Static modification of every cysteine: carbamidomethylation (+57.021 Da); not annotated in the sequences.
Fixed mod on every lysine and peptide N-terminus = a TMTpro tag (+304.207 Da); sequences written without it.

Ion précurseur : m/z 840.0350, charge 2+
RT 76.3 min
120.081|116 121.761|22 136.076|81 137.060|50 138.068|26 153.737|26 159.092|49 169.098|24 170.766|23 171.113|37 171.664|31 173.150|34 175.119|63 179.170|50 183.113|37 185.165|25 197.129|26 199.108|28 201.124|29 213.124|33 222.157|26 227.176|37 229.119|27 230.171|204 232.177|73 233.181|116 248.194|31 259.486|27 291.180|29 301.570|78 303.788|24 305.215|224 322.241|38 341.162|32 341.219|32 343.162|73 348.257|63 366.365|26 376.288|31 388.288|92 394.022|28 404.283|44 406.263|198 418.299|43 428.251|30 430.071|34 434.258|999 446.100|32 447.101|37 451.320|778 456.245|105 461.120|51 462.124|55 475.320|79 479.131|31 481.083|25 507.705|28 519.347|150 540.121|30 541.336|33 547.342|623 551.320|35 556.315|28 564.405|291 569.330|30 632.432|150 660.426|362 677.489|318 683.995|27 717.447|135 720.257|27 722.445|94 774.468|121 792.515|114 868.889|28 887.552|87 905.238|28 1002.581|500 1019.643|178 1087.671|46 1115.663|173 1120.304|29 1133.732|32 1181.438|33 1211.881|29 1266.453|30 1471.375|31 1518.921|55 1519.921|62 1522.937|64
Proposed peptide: ELLNIDLIK
Match probability: 99%
PTMs: only the fixed ones
Elemental formula: C65[13C]14H137N13[15N]4O21
Calculated monoisotopic mass: 1678.0526 Da
Mass error: +1.7 ppm
Share of listed intensity explained: 65%
Bond coverage: 8 of 8
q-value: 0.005
Order taken from the database: none
Assignments: 201.124 = int ID-CO, 227.176 = int LL, 229.119 = int ID, 305.215 = tag ion, 341.219 = int LLN, 343.162 = int NID, 406.263 = a1+, 434.258 = b1+, 451.320 = y1+, 456.245 = int LNID, 519.347 = a2+, 547.342 = b2+, 564.405 = y2+, 632.432 = a3+, 660.426 = b3+, 677.489 = y3+, 774.468 = b4+, 792.515 = y4+, 887.552 = b5+, 1002.581 = b6+, 1019.643 = y6+, 1087.671 = a7+, 1115.663 = b7+

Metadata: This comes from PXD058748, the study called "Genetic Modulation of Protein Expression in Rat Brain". The sample is from Rattus norvegicus. Sample details: material: whole brain. Enzyme used for proteolysis: trypsin. Instrument and fragmentation method: Orbitrap Fusion, HCD.